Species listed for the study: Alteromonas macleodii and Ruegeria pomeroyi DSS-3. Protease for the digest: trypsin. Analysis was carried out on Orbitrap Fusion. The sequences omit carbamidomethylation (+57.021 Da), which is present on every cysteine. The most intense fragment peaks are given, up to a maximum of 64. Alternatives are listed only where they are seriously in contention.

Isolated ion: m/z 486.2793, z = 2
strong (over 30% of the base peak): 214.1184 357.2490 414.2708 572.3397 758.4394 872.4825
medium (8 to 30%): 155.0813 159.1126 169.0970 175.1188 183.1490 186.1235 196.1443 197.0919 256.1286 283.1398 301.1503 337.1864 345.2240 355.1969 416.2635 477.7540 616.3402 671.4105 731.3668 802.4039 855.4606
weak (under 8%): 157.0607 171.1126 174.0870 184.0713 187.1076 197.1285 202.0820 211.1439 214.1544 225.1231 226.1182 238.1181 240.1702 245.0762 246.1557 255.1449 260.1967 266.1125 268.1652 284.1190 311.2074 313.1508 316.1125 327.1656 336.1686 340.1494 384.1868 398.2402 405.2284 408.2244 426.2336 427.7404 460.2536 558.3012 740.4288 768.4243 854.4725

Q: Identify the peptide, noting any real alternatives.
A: VNSVSAGPIK (very high)

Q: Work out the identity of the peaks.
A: 572.34 is y6 | 758.44 is y8 | 414.27 is y4 | 214.12 is b2 | 872.48 is y9 | 357.25 is y3 | 283.14 is b3-H2O | 197.09 is b2-NH3 | 169.10 is internal SV-H2O | 671.41 is y7 | 301.15 is b3 | 183.15 is internal PI-CO | 855.46 is y9-NH3 | 155.08 is internal GP | 186.12 is a2 | 159.11 is internal SV-CO | 202.08 is internal NS | 854.47 is y9-H2O | 211.14 is internal PI | 268.17 is internal GPI | 174.09 is internal NS-CO | 187.11 is internal SV | 740.43 is y8-H2O | 313.15 is internal SAGP | 427.74 is y9-H2O++ | 260.20 is y2 | 226.12 is internal AGP | 184.07 is internal NS-H2O
Probable second peptide in the scan: AVGEGVDVAR (2+, m/z 486.76): 171.11 is b2 | 175.12 is y1 | 246.16 is y2 | 345.22 is y3 | 460.25 is y4 | 616.34 is y6 | 802.40 is y8